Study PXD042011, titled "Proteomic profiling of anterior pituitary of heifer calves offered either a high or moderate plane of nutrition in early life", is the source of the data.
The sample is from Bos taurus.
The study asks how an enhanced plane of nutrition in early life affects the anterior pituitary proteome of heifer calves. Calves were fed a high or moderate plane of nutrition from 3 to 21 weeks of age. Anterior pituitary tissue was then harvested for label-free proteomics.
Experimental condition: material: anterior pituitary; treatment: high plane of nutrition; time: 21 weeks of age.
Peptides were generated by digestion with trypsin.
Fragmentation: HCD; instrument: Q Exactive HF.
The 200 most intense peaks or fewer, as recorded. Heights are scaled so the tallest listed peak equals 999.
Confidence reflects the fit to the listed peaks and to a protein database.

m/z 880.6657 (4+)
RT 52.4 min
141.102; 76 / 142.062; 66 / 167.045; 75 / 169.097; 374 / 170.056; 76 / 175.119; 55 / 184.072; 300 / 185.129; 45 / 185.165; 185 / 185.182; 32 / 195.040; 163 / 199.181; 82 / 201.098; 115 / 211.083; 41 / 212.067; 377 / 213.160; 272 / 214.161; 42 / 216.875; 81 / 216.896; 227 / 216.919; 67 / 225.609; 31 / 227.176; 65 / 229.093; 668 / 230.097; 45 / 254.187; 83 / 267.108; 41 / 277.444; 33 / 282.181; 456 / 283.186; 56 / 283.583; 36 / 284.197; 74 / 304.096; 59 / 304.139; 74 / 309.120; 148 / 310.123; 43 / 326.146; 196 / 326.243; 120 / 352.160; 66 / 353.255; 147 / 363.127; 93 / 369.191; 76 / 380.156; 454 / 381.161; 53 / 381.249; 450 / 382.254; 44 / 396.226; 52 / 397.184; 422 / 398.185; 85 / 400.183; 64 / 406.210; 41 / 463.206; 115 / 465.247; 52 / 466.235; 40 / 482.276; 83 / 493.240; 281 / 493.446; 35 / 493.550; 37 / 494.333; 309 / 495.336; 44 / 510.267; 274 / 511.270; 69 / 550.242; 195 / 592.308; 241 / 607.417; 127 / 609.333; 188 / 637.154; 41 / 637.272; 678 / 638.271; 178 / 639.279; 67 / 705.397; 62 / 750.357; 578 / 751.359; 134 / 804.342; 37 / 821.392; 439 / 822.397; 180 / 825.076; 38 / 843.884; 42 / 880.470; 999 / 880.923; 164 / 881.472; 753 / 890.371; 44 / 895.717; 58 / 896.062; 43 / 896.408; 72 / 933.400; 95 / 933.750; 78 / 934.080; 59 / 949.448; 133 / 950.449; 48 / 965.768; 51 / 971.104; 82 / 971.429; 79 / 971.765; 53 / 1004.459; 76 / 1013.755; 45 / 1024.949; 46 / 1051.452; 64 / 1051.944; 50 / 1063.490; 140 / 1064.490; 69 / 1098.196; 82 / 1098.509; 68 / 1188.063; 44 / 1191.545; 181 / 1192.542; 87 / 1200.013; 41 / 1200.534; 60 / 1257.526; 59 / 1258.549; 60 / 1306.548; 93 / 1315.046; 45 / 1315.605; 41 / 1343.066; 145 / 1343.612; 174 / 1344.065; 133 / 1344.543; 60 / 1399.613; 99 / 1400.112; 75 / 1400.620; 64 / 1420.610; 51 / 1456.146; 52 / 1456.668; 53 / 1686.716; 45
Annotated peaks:
141.102 PA-28 internal
169.097 PA internal
175.119 y(1)
185.129 AI internal
185.165 IV-28 internal
199.181 II-28 internal
201.098 a(2)
211.083 b(2)-18
212.067 b(2)-17
213.160 IV internal
214.161 IV internal M+1
227.176 II internal
229.093 b(2)
230.097 b(2) M+1
267.108 y(4)-17^2
282.181 PAI internal
283.186 PAI internal M+1
284.197 AIV internal
309.120 b(3)-17
310.123 b(3)-17 M+1
326.146 b(3)
326.243 IVI internal
380.156 b(4)-17
381.161 b(4)-17 M+1
381.249 PAIV internal
382.254 PAIV internal M+1
397.184 b(4)
398.185 b(4) M+1
400.183 IGNN[Deamidated] internal
463.206 y(3)
493.240 b(5)-17
494.333 PAIVI internal
495.336 PAIVI internal M+1
510.267 b(5)
511.270 b(5) M+1
550.242 y(4)
592.308 b(6)-17
607.417 PAIVII internal
609.333 b(6)
637.272 y(5)
638.271 y(5) M+1
639.279 y(5) M+2
705.397 b(7)-17
750.357 y(6)
751.359 y(6) M+1
821.392 y(7)
822.397 y(7) M+1
895.717 y(24)^3
933.400 y(25)^3
949.448 y(8)
950.449 y(8) M+1
971.104 y(26)^3
1063.490 y(9)
1064.490 y(9) M+1
1098.509 b(20)-18^2
1191.545 y(11)
1192.542 y(11) M+1
1200.013 y(21)^2
1257.526 y(22)^2
1343.066 y(24)^2
1399.613 y(25)^2
1400.112 y(25)^2 M+1
1400.620 y(25)^2 M+2
1420.610 y(13)
1456.146 y(26)^2
Proposed peptide: NNPAIVIIGNN[Deamidated]GQIHYDHQNDGANQALSSC[Carbamidomethyl]QR, likely, 70%; NNPAIVIIGNNGQIHYDHQN[Deamidated]DGANQALSSC[Carbamidomethyl]QR, long shot, 10%; NNPAIVIIGN[Deamidated]NGQIHYDHQNDGANQALSSC[Carbamidomethyl]QR, long shot, 10%; NNPAIVIIGNNGQIHYDHQ[Deamidated]NDGANQALSSC[Carbamidomethyl]QR, long shot, 5%
Protein: Lectin, mannose binding 1 (LMAN1, F1ME46) | Observed mass: 3518.634 Da